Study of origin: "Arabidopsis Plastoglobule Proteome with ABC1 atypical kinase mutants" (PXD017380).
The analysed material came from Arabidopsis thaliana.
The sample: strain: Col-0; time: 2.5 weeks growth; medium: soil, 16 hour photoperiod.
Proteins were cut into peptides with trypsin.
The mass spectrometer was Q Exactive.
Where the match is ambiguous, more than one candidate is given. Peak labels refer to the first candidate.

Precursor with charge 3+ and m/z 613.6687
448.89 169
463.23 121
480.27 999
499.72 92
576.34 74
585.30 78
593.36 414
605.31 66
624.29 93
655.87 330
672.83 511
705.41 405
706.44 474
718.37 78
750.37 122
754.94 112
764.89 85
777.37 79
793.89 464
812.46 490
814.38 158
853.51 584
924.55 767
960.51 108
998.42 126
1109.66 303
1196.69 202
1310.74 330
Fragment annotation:
mz,ion
480.27,y4
593.36,y5 +L
706.44,y6 +L
853.51,y7 +F
924.55,y8 +A
1109.66,y9 +K(cam)
1196.69,y10 +S
1310.74,y11 +N
655.87,y11++
705.41,y12++ +V
754.94,y13++ +V
812.46,y14++ +D
Peptide: NTDVVNSK(cam)AFLLPHAR [90%]
Modifications: carbamidomethylation on K8; Error: +2.4 ppm; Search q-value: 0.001; Precursor neutral mass: 1837.984 Da; Order not fixed by the main ion series: N1-T2, P13-R16